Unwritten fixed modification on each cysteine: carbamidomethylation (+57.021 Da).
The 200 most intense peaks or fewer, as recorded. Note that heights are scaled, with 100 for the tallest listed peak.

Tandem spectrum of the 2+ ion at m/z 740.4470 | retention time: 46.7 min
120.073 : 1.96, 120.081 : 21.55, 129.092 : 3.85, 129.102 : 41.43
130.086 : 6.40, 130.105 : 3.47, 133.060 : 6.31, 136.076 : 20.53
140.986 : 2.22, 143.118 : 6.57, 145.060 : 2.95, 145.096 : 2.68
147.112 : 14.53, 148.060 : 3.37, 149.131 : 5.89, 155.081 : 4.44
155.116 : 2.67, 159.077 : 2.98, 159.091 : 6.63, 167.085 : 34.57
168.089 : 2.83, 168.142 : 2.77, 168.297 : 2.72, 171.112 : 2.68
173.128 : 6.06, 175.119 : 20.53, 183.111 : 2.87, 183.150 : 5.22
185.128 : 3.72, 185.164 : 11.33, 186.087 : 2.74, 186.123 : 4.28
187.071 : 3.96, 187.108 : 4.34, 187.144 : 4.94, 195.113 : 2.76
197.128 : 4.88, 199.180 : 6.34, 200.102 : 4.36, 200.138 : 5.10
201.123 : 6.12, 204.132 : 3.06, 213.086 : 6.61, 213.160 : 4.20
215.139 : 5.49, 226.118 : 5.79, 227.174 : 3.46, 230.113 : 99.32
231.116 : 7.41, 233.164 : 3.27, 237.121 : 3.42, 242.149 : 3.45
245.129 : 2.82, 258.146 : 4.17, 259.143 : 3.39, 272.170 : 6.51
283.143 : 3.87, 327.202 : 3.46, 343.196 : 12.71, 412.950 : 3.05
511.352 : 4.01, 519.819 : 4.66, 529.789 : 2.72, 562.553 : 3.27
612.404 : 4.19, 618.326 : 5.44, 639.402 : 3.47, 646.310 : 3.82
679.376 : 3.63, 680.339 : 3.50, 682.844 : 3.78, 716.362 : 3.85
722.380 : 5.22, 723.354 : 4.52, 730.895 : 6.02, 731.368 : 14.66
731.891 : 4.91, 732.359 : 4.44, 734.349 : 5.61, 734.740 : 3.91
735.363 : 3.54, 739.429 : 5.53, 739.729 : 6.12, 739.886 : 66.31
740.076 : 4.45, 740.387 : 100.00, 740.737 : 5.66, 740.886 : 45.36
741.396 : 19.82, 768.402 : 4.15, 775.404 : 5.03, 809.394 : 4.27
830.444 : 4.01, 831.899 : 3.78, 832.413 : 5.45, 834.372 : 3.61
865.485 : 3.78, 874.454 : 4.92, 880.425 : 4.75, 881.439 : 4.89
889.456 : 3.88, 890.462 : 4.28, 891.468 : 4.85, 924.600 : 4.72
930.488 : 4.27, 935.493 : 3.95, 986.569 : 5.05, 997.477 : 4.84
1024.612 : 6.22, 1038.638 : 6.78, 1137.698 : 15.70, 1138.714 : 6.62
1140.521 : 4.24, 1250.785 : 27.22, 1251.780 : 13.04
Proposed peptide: LLGKVTIAQGGVLPN
Estimated confidence: secure, 99%
Modified residues: none
Formula: C67H118N18O19
Calculated mass: 1478.8821 Da
Precursor mass error: -1.8 ppm
Bonds covered: 8 of 14
Specificity: one end was not made by the enzyme
Order not shown by the fragments: G3-V5, I7-Q9
Assigned peaks: 133.060 y1, 199.180 a2, 213.086 y2-NH3, 227.174 b2, 230.113 y2, 231.116 y2 13C, 327.202 internal GGVL, 343.196 y3, 511.352 b5, 519.819 b11 2+, 612.404 b6, 924.600 b9, 1038.638 b11, 1137.698 b12, 1250.785 b13, 1251.780 b13 13C

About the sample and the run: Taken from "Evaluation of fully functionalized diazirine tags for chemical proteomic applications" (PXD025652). The sample derives from Homo sapiens. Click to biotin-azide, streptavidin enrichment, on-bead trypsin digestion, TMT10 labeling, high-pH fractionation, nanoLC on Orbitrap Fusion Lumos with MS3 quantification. Enzyme: trypsin. Acquired on Orbitrap Fusion Lumos with HCD.